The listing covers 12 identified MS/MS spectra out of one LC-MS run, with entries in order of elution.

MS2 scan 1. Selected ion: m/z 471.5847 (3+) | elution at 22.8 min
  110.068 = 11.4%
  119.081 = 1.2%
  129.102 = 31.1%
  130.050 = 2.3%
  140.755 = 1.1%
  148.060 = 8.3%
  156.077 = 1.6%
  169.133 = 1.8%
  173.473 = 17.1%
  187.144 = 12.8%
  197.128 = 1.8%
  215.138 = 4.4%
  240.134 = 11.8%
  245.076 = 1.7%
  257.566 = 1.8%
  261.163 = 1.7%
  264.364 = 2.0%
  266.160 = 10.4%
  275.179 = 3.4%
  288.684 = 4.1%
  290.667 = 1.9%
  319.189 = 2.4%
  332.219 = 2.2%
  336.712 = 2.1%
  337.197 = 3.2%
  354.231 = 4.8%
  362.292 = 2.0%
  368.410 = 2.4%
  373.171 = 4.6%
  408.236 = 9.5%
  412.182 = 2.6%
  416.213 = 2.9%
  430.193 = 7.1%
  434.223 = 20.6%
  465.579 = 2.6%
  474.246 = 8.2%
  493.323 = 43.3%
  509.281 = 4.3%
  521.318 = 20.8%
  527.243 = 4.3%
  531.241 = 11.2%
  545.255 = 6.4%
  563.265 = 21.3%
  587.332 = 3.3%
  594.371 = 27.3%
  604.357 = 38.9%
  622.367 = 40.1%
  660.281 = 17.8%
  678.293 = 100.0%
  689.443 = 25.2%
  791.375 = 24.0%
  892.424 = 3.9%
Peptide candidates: {"HKAALTIDEKGTE": 0.99}
Calculated monoisotopic mass: 1411.7307 Da | Precursor mass error: +1.1 ppm | Cleavages seen: 9 of 12 | Species: Bos taurus | Stretches of unproven order: H1-K2, K10-T12
Ion assignments: y1 = 148.06, y4 = 434.22, y5 = 563.27, y6 = 678.29, y7 = 791.38, y8 = 892.42, b2 = 266.16, b3 = 337.20, b4 = 408.24, b5 = 521.32, b5(2+) = 261.16, b6 = 622.37, y1-H2O = 130.05, y4-H2O = 416.21, y5-H2O = 545.26, y6-H2O = 660.28, b3-H2O = 319.19, b6-H2O = 604.36, a5 = 493.32, a6 = 594.37, prec-H2O(3+) = 465.58, int LT-CO = 187.14, int LT-H2O = 197.13, int LT = 215.14, int DE = 245.08, int DEK = 373.17, int DEKG = 430.19

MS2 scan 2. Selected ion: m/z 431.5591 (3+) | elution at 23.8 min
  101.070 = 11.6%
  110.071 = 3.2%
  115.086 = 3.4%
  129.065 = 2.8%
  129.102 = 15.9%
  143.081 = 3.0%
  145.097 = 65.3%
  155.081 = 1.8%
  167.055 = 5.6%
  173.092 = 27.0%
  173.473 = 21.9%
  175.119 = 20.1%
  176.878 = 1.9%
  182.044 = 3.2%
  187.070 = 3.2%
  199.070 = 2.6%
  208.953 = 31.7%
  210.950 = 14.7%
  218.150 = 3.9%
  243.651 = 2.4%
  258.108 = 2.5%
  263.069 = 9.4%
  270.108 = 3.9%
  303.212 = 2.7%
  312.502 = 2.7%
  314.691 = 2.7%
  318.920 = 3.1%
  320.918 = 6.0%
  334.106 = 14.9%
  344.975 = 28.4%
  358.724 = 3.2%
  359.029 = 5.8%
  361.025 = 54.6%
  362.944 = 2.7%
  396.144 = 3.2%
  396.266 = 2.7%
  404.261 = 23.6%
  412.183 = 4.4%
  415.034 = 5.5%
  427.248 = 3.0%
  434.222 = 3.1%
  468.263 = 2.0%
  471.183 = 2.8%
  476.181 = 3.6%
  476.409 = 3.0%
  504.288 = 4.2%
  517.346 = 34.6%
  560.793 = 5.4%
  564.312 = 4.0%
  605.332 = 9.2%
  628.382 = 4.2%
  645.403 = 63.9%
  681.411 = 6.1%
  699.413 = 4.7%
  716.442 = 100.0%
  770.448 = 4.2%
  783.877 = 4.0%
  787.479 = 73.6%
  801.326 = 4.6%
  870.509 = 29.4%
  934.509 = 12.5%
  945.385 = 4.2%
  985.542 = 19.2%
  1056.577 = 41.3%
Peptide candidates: {"TAADM[Oxidation]AAQITKR": 0.99}
Calculated monoisotopic mass: 1291.6554 Da | Precursor mass error: +0.0 ppm | Cleavages seen: 9 of 11 | Stretches of unproven order: T1-A2, A3-D4
Ion assignments: y1 = 175.12, y2 = 303.21, y3 = 404.26, y4 = 517.35, y5 = 645.40, y6 = 716.44, y6(2+) = 358.72, y7 = 787.48, y8 = 934.51, y10(2+) = 560.79, b2 = 173.09, y5-NH3 = 628.38, y5-NH3(2+) = 314.69, y6-NH3 = 699.41, y7-NH3 = 770.45, y8-CH4SO = 870.51, y9-CH4SO = 985.54, y10-CH4SO = 1056.58, b2-H2O = 155.08, a2 = 145.10, int AA-CO = 115.09, int AA = 143.08, int AD = 187.07, int AAD = 258.11, int DM[Oxidation] = 263.07, int ADM[Oxidation] = 334.11, immonium Q = 101.07

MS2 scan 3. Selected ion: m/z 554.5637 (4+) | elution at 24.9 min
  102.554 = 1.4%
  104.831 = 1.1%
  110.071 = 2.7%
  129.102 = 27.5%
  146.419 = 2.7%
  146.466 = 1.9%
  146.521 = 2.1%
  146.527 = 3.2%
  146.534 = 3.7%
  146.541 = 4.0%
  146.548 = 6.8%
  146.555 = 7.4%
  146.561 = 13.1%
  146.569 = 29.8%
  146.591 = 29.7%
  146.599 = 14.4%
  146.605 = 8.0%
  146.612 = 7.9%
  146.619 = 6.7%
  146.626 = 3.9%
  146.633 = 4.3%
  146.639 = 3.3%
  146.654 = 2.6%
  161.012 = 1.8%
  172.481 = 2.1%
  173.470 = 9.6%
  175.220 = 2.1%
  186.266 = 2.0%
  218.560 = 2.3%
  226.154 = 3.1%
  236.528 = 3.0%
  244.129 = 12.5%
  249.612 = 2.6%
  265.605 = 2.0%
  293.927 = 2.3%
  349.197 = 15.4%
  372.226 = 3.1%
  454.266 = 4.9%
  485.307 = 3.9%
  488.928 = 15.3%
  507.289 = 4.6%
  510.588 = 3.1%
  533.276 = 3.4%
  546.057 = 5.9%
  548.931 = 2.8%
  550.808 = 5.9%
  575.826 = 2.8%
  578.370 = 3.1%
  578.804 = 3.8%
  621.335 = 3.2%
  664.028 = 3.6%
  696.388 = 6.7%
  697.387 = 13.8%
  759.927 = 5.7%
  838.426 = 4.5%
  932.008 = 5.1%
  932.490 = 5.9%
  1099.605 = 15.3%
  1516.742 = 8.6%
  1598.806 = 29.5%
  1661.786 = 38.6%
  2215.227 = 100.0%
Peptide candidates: {"KPKPEEEVKPVKEPDIKPQ": 0.90}
Calculated monoisotopic mass: 2214.2260 Da | Precursor mass error: -0.1 ppm | Cleavages seen: 9 of 18 | Species: Homo sapiens | Stretches of unproven order: P4-E7, V8-K9, P10-E13, P14-D15, P18-Q19
Ion assignments: y2 = 244.13, y3 = 372.23, y4 = 485.31, y6 = 697.39, y6(2+) = 349.20, y10(2+) = 575.83, y16(3+) = 621.34, y17(3+) = 664.03, y18(3+) = 696.39, b2 = 226.15, b7 = 838.43, b13(2+) = 759.93, prec = 2215.23

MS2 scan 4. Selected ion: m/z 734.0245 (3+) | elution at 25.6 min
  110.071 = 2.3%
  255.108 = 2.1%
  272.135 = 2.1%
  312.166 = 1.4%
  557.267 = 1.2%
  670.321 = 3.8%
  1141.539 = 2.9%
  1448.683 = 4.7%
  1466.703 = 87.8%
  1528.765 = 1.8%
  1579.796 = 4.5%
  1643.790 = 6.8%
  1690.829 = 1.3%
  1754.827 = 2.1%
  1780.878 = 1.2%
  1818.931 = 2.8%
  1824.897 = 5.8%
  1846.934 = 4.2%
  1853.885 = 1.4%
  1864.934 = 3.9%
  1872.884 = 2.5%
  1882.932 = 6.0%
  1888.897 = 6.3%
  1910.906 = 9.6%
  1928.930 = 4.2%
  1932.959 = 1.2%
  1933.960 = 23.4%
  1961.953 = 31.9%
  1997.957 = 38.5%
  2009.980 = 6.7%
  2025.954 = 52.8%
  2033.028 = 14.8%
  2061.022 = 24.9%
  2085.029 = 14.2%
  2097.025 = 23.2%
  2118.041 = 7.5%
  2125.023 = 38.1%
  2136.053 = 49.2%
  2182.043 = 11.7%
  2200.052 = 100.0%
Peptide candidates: {"DRPFERTITM[Oxidation]HKDSTGHVG": 0.90}
Calculated monoisotopic mass: 2199.0491 Da | Precursor mass error: +1.2 ppm | Cleavages seen: 7 of 18 | Species: Homo sapiens | Stretches of unproven order: P3-K12, S14-G16
Ion assignments: y3 = 312.17, y6 = 557.27, y17 = 1928.93, y18 = 2085.03, b2 = 272.14, b12 = 1528.77, b13 = 1643.79, b16 = 1888.90, b17 = 2025.95, b18 = 2125.02, y17-CH4SO = 1864.93, y17-H2O = 1910.91, b2-NH3 = 255.11, b13-CH4SO = 1579.80, b16-CH4SO = 1824.90, b17-CH4SO = 1961.95, b18-CH4SO = 2061.02, a17 = 1997.96, a18 = 2097.03, prec = 2200.05, immonium H = 110.07

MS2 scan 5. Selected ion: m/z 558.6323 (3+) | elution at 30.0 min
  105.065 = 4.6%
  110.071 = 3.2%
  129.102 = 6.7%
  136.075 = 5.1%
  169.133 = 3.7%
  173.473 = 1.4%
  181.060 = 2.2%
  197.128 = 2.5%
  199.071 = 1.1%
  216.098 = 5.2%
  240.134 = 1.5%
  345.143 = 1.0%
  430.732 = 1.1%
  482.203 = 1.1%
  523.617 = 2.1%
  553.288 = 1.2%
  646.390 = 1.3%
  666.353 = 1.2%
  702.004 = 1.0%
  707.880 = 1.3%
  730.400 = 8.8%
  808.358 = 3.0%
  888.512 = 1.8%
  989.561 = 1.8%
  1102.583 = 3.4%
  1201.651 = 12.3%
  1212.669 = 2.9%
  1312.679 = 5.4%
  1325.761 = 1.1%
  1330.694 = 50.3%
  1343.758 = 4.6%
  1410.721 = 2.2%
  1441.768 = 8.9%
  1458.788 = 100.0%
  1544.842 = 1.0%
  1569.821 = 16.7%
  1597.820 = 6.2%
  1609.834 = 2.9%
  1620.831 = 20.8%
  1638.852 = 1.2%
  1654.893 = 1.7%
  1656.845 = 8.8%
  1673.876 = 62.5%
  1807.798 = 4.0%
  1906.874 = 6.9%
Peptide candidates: {"SQKEVLERTRAELD": 0.90}
Calculated monoisotopic mass: 1672.8744 Da | Precursor mass error: +0.4 ppm | Cleavages seen: 5 of 13 | Species: Homo sapiens | Stretches of unproven order: S1-Q2, L6-E7, R8-D14
Ion assignments: y7(2+) = 430.73, y9 = 1102.58, y10 = 1201.65, y11 = 1330.69, y12 = 1458.79, b2 = 216.10, y11-H2O = 1312.68, y12-NH3 = 1441.77, y13-NH3 = 1569.82, b2-NH3 = 199.07, b12-NH3 = 1410.72, prec = 1673.88

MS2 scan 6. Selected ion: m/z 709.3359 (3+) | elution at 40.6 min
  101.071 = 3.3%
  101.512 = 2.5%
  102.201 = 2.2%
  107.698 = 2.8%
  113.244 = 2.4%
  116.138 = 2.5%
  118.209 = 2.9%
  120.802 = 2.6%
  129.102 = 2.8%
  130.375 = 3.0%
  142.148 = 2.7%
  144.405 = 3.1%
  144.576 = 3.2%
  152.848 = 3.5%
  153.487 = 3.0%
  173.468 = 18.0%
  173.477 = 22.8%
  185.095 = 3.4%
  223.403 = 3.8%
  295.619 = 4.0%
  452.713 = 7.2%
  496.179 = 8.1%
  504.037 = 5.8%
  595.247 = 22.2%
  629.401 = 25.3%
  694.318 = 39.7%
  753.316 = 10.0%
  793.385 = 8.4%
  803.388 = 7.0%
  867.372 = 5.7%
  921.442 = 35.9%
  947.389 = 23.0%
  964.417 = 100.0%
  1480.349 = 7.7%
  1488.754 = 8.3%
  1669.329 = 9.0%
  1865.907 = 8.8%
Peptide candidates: {"NEHDVVVQLQPNGERDYN": 0.90}
Calculated monoisotopic mass: 2124.9825 Da | Precursor mass error: +1.6 ppm | Cleavages seen: 7 of 17 | Species: Homo sapiens | Stretches of unproven order: N1-D4, L9-Q10, P11-N12, G13-N18
Ion assignments: y6 = 753.32, y8 = 964.42, b4 = 496.18, b5 = 595.25, b6 = 694.32, b7 = 793.39, b8 = 921.44, y8-NH3 = 947.39, b8-NH3(2+) = 452.71, immonium Q = 101.07

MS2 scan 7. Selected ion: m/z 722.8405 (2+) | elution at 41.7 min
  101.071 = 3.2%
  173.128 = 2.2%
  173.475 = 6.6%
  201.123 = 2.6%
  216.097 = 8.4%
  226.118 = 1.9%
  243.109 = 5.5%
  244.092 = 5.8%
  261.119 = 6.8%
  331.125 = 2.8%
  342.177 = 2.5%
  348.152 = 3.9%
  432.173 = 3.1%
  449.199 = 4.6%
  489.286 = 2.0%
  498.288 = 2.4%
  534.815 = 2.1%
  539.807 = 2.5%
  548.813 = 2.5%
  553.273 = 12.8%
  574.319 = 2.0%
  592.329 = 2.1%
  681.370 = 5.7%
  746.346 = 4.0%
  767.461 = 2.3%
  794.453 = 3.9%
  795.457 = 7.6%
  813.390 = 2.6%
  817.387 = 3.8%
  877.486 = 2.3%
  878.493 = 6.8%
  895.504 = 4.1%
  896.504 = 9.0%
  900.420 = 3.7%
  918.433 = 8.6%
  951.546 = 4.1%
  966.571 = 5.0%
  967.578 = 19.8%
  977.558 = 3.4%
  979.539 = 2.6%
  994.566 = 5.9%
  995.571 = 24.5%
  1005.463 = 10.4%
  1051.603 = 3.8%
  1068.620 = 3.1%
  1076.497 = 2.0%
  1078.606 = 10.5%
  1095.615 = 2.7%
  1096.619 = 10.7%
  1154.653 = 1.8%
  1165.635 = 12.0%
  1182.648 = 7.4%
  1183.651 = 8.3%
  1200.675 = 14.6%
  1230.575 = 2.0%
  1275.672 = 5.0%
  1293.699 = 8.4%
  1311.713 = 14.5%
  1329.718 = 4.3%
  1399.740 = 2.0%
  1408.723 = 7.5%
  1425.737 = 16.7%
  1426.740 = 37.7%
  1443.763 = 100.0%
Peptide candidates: {"VDGPASTAFQEHVS": 0.90}
Calculated monoisotopic mass: 1443.6630 Da | Precursor mass error: +2.4 ppm | Cleavages seen: 7 of 13 | Species: Homo sapiens | Stretches of unproven order: V1-D2, G3-P4, F9-E11, H12-S14
Ion assignments: y3 = 342.18, y6 = 746.35, y7 = 817.39, y8 = 918.43, y9 = 1005.46, y10 = 1076.50, y12 = 1230.58, y8-H2O = 900.42, immonium Q = 101.07

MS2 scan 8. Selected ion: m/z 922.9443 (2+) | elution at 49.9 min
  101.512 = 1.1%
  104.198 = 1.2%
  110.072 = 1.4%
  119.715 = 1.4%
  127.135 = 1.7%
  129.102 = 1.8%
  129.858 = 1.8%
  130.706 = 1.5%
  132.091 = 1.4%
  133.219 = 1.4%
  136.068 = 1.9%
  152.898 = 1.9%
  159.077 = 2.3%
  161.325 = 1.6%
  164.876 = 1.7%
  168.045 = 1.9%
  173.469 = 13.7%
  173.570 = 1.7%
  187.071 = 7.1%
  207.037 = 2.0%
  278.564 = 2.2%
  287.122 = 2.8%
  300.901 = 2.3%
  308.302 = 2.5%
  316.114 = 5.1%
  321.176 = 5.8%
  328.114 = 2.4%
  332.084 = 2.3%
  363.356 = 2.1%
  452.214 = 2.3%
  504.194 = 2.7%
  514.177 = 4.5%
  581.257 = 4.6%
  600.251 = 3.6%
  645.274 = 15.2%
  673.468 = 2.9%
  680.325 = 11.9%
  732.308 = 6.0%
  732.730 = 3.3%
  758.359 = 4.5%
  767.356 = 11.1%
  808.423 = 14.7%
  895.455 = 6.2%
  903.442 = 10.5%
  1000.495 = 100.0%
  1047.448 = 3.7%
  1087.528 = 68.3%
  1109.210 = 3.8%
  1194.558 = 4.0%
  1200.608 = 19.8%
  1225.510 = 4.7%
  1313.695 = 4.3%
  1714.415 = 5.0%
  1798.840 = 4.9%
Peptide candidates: {"GEETDLISPPQEEVKSS": 0.99}
Calculated monoisotopic mass: 1843.8687 Da | Precursor mass error: +2.9 ppm | Cleavages seen: 8 of 16 | Species: Homo sapiens | Stretches of unproven order: G1-E2, T4-D5, P10-V14, K15-S17
Ion assignments: y3 = 321.18, y8 = 903.44, y9 = 1000.50, y10 = 1087.53, y11 = 1200.61, y12 = 1313.70, b2 = 187.07, b3 = 316.11, b6 = 645.27, b7 = 758.36, b5-H2O = 514.18, a2 = 159.08, int PPQE = 452.21, int PPQEE = 581.26, int PPQEEV = 680.33

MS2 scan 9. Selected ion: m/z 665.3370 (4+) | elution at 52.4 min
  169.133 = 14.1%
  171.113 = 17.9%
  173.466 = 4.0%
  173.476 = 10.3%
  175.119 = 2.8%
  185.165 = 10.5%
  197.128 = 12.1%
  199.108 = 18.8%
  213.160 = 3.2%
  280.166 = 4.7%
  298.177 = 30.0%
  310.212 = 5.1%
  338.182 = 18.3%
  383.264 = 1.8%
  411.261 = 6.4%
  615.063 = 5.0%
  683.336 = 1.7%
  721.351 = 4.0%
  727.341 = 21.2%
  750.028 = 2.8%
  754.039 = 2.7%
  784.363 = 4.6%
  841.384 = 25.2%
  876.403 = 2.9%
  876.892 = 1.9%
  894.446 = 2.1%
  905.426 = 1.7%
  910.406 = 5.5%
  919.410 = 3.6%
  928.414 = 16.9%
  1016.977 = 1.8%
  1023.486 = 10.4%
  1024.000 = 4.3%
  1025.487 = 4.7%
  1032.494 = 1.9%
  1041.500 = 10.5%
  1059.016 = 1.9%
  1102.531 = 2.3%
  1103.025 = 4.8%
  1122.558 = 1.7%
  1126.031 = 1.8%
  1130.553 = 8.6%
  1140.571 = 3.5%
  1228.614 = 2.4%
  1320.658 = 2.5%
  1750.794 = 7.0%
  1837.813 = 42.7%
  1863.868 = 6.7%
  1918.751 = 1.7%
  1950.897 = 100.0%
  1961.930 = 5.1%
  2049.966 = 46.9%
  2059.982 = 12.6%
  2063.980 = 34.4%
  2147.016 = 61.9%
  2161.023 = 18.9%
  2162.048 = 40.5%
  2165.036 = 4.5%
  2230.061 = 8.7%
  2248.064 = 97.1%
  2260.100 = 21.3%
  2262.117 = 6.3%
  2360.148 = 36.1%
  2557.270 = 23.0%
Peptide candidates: {"QGAKIPLIVCGDFNAEPTEEVYKH": 0.90}
Calculated monoisotopic mass: 2657.3159 Da | Precursor mass error: +1.1 ppm | Cleavages seen: 6 of 23 | Species: Homo sapiens | Stretches of unproven order: Q1-I5, V9-P17, T18-E19, E20-H24
Ion assignments: y5(2+) = 338.18, y7 = 905.43, y16 = 1837.81, y16(2+) = 919.41, y17 = 1950.90, y18 = 2063.98, y18(2+) = 1032.49, y19 = 2161.02, b6(2+) = 298.18, b8(2+) = 411.26, y16-H2O(2+) = 910.41, y18-H2O(2+) = 1023.49, y22-NH3(2+) = 1228.61

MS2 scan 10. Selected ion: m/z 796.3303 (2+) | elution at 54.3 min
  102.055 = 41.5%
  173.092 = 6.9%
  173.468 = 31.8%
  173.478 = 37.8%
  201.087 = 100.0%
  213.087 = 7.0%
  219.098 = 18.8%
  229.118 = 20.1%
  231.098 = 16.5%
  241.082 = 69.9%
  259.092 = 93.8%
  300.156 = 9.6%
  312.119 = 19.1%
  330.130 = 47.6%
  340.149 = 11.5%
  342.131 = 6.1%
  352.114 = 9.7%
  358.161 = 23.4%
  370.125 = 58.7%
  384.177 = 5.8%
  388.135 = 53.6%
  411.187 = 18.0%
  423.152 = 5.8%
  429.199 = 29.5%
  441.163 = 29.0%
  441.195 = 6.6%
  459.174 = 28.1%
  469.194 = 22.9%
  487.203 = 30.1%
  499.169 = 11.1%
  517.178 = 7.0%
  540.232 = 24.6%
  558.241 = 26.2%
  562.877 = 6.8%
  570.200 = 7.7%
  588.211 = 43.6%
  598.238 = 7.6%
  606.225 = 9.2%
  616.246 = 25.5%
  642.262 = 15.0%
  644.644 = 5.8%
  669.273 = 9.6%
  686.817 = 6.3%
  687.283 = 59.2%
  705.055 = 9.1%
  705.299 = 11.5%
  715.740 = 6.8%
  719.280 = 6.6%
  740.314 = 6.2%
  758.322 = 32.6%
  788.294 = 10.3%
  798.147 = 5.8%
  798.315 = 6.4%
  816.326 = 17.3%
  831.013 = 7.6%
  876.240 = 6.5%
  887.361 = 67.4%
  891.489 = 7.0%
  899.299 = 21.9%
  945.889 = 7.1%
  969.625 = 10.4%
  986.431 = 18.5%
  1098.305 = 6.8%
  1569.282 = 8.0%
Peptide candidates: {"AEEEEVAEVEEEEA": 0.99}
Calculated monoisotopic mass: 1590.6421 Da | Precursor mass error: +2.5 ppm | Cleavages seen: 9 of 13 | Species: Homo sapiens | Stretches of unproven order: A1-E2, E13-A14
Ion assignments: y2 = 219.10, y5 = 606.23, y6 = 705.30, b2 = 201.09, b3 = 330.13, b4 = 459.17, b5 = 588.21, b6 = 687.28, b7 = 758.32, b8 = 887.36, b9 = 986.43, y7-H2O = 816.33, b3-H2O = 312.12, b4-H2O = 441.16, b5-H2O = 570.20, b6-H2O = 669.27, b7-H2O = 740.31, a2 = 173.09, int EVA = 300.16, int EEV-H2O = 340.15, int EEV = 358.16, int EEE-H2O = 370.13, int EEE = 388.14, int EEVA = 429.20, int EEEV = 487.20, int EEEE = 517.18, immonium E = 102.06

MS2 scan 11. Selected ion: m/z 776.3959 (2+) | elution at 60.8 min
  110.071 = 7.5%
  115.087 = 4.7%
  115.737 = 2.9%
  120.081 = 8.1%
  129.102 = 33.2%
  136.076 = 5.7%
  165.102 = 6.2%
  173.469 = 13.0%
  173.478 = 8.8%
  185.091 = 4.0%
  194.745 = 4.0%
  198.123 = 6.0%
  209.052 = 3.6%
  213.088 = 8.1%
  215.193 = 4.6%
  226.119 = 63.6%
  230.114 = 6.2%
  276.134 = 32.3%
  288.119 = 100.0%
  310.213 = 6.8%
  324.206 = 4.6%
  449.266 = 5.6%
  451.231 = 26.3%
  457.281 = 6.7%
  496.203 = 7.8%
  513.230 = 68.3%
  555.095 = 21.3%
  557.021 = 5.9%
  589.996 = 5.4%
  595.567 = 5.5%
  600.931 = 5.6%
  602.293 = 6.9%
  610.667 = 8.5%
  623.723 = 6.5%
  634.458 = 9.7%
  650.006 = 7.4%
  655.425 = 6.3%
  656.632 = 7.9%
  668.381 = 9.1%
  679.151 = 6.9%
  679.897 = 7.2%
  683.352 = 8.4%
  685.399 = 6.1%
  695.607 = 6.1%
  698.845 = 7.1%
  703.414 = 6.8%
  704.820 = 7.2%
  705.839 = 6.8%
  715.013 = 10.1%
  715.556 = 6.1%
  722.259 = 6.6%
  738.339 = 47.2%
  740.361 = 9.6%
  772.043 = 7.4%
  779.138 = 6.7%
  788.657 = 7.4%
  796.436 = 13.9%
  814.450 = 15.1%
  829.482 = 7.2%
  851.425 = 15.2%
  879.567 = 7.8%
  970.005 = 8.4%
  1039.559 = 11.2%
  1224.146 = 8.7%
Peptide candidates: {"FQTQPVIPQPQPDG": 0.90}
Calculated monoisotopic mass: 1550.7729 Da | Precursor mass error: +2.8 ppm | Cleavages seen: 6 of 13 | Species: Bos taurus | Stretches of unproven order: F1-Q2, T3-P5, P8-Q9, P10-Q11, P12-G14
Ion assignments: y3 = 288.12, y5 = 513.23, y7 = 738.34, y8 = 851.43, b2 = 276.13, b5 = 602.29, b7 = 814.45, b9 = 1039.56, y5-NH3 = 496.20, b6-H2O = 683.35, b7-H2O = 796.44, int PD-CO = 185.09, int QP-CO = 198.12, int PD = 213.09, int QP = 226.12, int QT = 230.11, int PVI = 310.21, int PQPQ = 451.23, immonium F = 120.08

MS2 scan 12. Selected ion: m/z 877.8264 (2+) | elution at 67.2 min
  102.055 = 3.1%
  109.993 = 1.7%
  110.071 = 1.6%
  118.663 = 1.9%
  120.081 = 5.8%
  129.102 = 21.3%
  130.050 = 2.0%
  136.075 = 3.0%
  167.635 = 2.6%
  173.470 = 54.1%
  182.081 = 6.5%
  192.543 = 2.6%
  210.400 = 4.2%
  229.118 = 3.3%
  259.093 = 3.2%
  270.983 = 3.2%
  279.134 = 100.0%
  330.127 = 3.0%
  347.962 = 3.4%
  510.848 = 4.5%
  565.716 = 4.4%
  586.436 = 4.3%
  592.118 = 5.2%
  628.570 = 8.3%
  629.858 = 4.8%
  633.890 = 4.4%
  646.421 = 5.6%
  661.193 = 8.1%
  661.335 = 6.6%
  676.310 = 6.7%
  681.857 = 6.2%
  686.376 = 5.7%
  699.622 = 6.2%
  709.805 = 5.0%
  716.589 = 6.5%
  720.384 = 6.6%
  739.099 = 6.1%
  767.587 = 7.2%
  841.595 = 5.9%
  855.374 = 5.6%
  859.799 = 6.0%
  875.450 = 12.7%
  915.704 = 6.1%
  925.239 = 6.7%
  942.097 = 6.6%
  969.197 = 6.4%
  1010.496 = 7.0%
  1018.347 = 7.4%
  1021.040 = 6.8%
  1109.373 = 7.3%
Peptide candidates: {"DEDGDEVEEEAEEPY": 0.90}
Calculated monoisotopic mass: 1753.6326 Da | Precursor mass error: +3.2 ppm | Cleavages seen: 4 of 14 | Species: Homo sapiens | Stretches of unproven order: D1-E6, V7-E9, E10-E13
Ion assignments: y1 = 182.08, y2 = 279.13, b6 = 661.19, b9 = 1018.35, int EEA = 330.13, immonium E = 102.06, immonium Y = 136.08

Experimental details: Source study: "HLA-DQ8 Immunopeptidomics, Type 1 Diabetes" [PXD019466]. The specimen is from Homo sapiens. Cells lysed, HLA-DQ purified with anti-DQ antibody (SPV-L3), peptides eluted with acetic acid, RP-HPLC fractionated, concatenated fractions analysed by nanoLC on Orbitrap Fusion, data-dependent acquisition. Sample conditions: material: B lymphoblastoid cells (EBV-transformed), HLA-DQ8 immunopurified peptides; extract: anti-HLA-DQ immunoaffinity, acid elution. No protease was used to prepare these peptides. The instrument was Orbitrap Fusion.